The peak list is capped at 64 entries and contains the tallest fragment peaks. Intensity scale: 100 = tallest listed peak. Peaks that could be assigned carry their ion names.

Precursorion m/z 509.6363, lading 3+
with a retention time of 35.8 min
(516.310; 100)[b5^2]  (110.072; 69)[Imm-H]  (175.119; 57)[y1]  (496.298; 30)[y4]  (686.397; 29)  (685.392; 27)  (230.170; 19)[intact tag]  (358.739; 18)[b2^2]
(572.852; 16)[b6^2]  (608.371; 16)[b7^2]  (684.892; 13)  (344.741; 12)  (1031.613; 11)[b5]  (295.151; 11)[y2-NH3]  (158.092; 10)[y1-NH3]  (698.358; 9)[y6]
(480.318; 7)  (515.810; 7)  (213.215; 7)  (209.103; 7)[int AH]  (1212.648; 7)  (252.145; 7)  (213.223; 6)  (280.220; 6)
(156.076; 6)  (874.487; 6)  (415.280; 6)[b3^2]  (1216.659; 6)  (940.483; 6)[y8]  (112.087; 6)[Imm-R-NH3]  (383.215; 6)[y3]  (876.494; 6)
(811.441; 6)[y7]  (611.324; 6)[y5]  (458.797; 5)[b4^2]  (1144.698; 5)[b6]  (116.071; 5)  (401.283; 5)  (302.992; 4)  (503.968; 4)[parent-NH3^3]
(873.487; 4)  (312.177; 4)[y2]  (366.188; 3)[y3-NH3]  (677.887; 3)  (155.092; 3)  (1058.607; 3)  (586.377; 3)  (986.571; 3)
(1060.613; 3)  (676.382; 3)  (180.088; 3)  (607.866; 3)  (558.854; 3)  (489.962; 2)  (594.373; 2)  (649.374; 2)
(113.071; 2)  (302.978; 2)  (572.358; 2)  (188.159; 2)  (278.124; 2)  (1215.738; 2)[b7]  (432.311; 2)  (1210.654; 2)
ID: [+229.1629]-K[+229.1629]ELSDIAHR - very high, 99%
Molecular formula: C61[13C]8H117N17[15N]2O19
Calculated monoisotopic mass: 1525.8982 Da
Precursor mass error: -7.3 ppm
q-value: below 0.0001
Protein match: Fructose-bisphosphate aldolase (ALDOA, A0A3Q2L254)
Protein positions: 58-66
Observed mass: 1525.887 Da
Order not shown by the fragments: none

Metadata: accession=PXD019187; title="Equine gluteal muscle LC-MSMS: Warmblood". The origin of the sample is Equus caballus. The sample: strain: Warmblood; material: gluteus medius muscle; mixed groups: myofibrillar myopathy and control horses in one TMT10 set; extract: RIPA buffer protein extract, tryptic peptides. Cleaved with trypsin. Instrument used: Q Exactive HF.